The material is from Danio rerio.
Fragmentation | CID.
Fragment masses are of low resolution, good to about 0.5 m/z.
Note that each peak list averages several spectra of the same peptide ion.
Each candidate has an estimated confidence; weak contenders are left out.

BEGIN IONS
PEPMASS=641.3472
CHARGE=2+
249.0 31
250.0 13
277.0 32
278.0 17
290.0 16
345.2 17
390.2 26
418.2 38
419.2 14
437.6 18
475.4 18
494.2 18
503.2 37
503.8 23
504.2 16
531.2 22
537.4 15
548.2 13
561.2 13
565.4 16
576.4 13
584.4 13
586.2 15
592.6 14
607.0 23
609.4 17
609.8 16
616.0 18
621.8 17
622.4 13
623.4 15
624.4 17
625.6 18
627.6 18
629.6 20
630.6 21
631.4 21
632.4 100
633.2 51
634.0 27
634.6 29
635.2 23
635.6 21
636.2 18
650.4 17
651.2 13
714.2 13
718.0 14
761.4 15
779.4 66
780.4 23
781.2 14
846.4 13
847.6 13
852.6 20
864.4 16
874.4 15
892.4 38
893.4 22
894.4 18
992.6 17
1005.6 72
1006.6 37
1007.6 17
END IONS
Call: YILLM[Oxidation]TLQDR
Estimated confidence: 0.99
Mods: oxidation on M5
Explained intensity: 39%
Bond coverage: 7 of 9
Fragment assignments: 249.0: a2, 277.0: b2, 290.0: y2, 390.2: b3, 418.2: y3, 419.2: y3+i, 475.4: a4, 503.2: b4 or y8(2+), 531.2: y4, 650.4: b5, 779.4: y6, 780.4: y6+i, 846.4: b7-H2O, 864.4: b7, 892.4: y7, 893.4: y7+i, 992.6: b8, 1005.6: y8, 1006.6: y8+i